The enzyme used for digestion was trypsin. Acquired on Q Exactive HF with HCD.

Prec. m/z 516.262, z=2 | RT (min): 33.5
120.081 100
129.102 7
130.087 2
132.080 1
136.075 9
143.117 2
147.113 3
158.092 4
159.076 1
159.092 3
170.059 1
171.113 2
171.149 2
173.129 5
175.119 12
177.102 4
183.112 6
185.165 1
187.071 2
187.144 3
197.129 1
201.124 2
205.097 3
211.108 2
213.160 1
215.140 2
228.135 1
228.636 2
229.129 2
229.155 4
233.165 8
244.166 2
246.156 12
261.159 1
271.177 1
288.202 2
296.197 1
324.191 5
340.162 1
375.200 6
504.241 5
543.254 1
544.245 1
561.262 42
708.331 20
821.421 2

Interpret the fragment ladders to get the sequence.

The 2+ precursor ion, m/z 516.262, has neutral mass 1030.509 Da.

Beginning at water plus a proton (19.018), read the y ions from the C-terminus:
y1 175.119: +156.101 = R
y2 246.156: +71.037 = A
y3 375.200: +129.044 = E
y4 504.241: +129.041 = E
y5 561.262: +57.021 = G
y6 708.331: +147.069 = F
y7 821.421: +113.090 = L/I
How far from the last y ion to MH+? 210.10 = a gap that this step does not resolve

b series, read from the N-terminus, starting from a proton (1.007):
b ion 211.108: +210.101 = a gap that this step does not resolve
b ion 324.191: +113.083 = L/I

Result: {210.101}LFGEEAR, incomplete where a mass is shown. Each L may be isoleucine.

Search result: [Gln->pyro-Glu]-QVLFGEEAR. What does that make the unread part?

Gap 210.101 -> [Gln->pyro-Glu]-QV (210.100)
Its calculated mass is 1030.508 Da, and the precursor gives 1030.509.

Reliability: 99%
Fragment assignments: 120.081 = immonium F; 158.092 = y1-NH3; 159.076 = internal GE-CO; 175.119 = y1; 177.102 = internal FG-CO; 183.112 = a2; 185.165 = internal VL-CO; 187.071 = internal GE; 205.097 = internal FG; 211.108 = b2; 213.160 = internal VL; 229.129 = y2-NH3; 233.165 = internal LF-CO; 246.156 = y2; 261.159 = internal LF; 296.197 = a3; 324.191 = b3; 375.200 = y3; 504.241 = y4; 543.254 = y5-H2O; 561.262 = y5; 708.331 = y6; 821.421 = y7